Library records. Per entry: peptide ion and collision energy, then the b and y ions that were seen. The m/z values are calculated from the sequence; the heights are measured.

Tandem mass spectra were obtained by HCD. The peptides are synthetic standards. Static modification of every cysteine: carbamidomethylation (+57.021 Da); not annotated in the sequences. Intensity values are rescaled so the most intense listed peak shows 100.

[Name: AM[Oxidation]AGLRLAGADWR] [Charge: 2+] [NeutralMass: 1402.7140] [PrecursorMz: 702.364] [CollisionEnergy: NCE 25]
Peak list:
• 175.119 → 3 <y1>
• 219.080 → 1 <b2>
• 290.117 → 1 <b3>
• 361.198 → 100 <y2>
• 476.225 → 1 <y3>
• 557.809 → 1 <y10 2+>
• 593.328 → 1 <y11 2+>
• 604.284 → 1 <y5>
• 615.308 → 1 <b12 2+>
• 616.324 → 1 <b6>
• 675.321 → 1 <y6>
• 788.405 → 1 <y7>
• 928.503 → 1 <b10>
• 1043.530 → 58 <b11>
• 1229.609 → 1 <b12>
//

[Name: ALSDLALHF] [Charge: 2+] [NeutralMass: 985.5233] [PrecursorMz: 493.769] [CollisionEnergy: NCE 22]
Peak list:
• 166.086 → 2 <y1>
• 185.128 → 37 <b2>
• 272.160 → 5 <b3>
• 300.679 → 1 <y5 2+>
• 303.145 → 7 <y2>
• 387.187 → 4 <b4>
• 401.708 → 4 <y7 2+>
• 411.229 → 1 <b8 2+>
• 416.229 → 4 <y3>
• 458.250 → 6 <y8 2+>
• 487.266 → 11 <y4>
• 500.271 → 3 <b5>
• 571.309 → 1 <b6>
• 600.350 → 8 <y5>
• 684.393 → 1 <b7>
• 715.377 → 11 <y6>
• 802.409 → 100 <y7>
• 821.452 → 2 <b8>
• 915.493 → 2 <y8>
//

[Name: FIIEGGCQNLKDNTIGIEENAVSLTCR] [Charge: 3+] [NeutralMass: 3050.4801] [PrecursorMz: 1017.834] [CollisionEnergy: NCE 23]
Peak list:
• 175.119 → 17 <y1>
• 261.160 → 75 <b2>
• 335.150 → 18 <y2>
• 374.244 → 16 <b3>
• 436.197 → 37 <y3>
• 503.286 → 29 <b4>
• 549.281 → 19 <y4>
• 636.313 → 100 <y5>
• 731.372 → 18 <y13 2+>
• 735.382 → 49 <y6>
• 745.359 → 10 <b13 2+>
• 795.883 → 43 <b14 2+>
• 806.419 → 34 <y7>
• 852.425 → 16 <b15 2+>
• 880.935 → 31 <b16 2+>
• 905.419 → 18 <b8>
• 920.462 → 47 <y8>
• 960.478 → 16 <y17 2+>
• 1049.504 → 57 <y9>
• 1132.546 → 21 <b10>
• 1159.060 → 19 <b21 2+>
• 1178.547 → 83 <y10>
• 1208.594 → 18 <b22 2+>
• 1246.597 → 21 <y22 2+>
• 1275.108 → 34 <y23 2+>
• 1291.631 → 21 <y11>
• 1339.629 → 54 <y24 2+>
• 1348.653 → 70 <y12>
• 1396.171 → 18 <y25 2+>
• 1461.737 → 15 <y13>
//

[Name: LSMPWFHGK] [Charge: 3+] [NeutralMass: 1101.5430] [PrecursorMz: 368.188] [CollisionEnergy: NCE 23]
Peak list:
• 147.113 → 1 <y1>
• 171.100 → 1 <y3 2+>
• 201.123 → 8 <b2>
• 204.134 → 4 <y2>
• 337.674 → 1 <y5 2+>
• 341.193 → 7 <y3>
• 386.200 → 100 <y6 2+>
• 451.721 → 13 <y7 2+>
• 488.262 → 11 <y4>
• 495.237 → 5 <y8 2+>
• 674.341 → 15 <y5>
• 771.394 → 56 <y6>
//

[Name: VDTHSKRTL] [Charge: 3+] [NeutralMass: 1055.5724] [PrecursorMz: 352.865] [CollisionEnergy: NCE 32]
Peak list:
• 233.150 → 3 <y2>
• 371.222 → 48 <y6 2+>
• 389.251 → 8 <y3>
• 421.746 → 18 <y7 2+>
• 479.259 → 23 <y8 2+>
• 517.346 → 19 <y4>
• 604.378 → 100 <y5>
• 741.437 → 18 <y6>
//

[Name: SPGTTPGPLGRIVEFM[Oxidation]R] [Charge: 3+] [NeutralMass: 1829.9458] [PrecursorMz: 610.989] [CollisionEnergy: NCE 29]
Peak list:
• 175.119 → 3 <y1>
• 185.092 → 16 <b2>
• 242.114 → 11 <b3>
• 322.154 → 1 <y2>
• 343.161 → 9 <b4>
• 444.209 → 7 <b5>
• 469.223 → 3 <y3>
• 512.274 → 1 <y8 2+>
• 598.265 → 1 <y4>
• 598.283 → 1 <b7>
• 617.342 → 4 <y10 2+>
• 617.351 → 4 <b13 2+>
• 645.853 → 7 <y11 2+>
• 681.872 → 1 <b14 2+>
• 694.379 → 100 <y12 2+>
• 697.334 → 1 <y5>
• 744.903 → 30 <y13 2+>
• 795.427 → 15 <y14 2+>
• 823.938 → 47 <y15 2+>
• 828.924 → 1 <b16 2+>
• 872.464 → 2 <y16 2+>
• 1362.738 → 1 <b14>
//

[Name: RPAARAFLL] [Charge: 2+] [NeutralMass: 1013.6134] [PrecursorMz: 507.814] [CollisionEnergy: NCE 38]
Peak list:
• 132.102 → 14 <y1>
• 245.186 → 11 <y2>
• 254.161 → 2 <b2>
• 276.672 → 16 <b5 2+>
• 312.190 → 5 <b6 2+>
• 325.198 → 2 <b3>
• 385.725 → 9 <b7 2+>
• 396.235 → 12 <b4>
• 429.763 → 8 <y8 2+>
• 442.267 → 13 <b8 2+>
• 619.393 → 2 <y5>
• 623.374 → 1 <b6>
• 690.430 → 8 <y6>
• 761.467 → 19 <y7>
• 858.520 → 100 <y8>
//

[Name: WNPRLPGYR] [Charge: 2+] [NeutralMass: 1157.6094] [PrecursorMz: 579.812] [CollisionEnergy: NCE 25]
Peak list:
• 175.119 → 86 <y1>
• 301.130 → 51 <b2>
• 429.751 → 100 <y7 2+>
• 486.772 → 7 <y8 2+>
• 492.257 → 40 <y4>
• 554.283 → 21 <b4>
• 605.341 → 36 <y5>
• 667.367 → 16 <b5>
• 821.442 → 8 <b7>
• 858.494 → 7 <y7>
• 984.505 → 61 <b8>
//

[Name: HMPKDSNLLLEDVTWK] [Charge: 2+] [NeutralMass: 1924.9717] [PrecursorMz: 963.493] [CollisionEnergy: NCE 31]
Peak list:
• 147.113 → 3 <y1>
• 269.107 → 100 <b2>
• 333.192 → 15 <y2>
• 434.240 → 12 <y3>
• 518.766 → 2 <b9 2+>
• 533.308 → 9 <y4>
• 609.281 → 4 <b5>
• 648.335 → 9 <y5>
• 697.343 → 8 <b12 2+>
• 777.378 → 3 <y6>
• 829.443 → 39 <y14 2+>
• 890.440 → 12 <b15 2+>
• 890.462 → 12 <y7>
• 894.964 → 13 <y15 2+>
• 1003.546 → 12 <y8>
• 1317.705 → 8 <y11>
• 1657.880 → 24 <y14>
//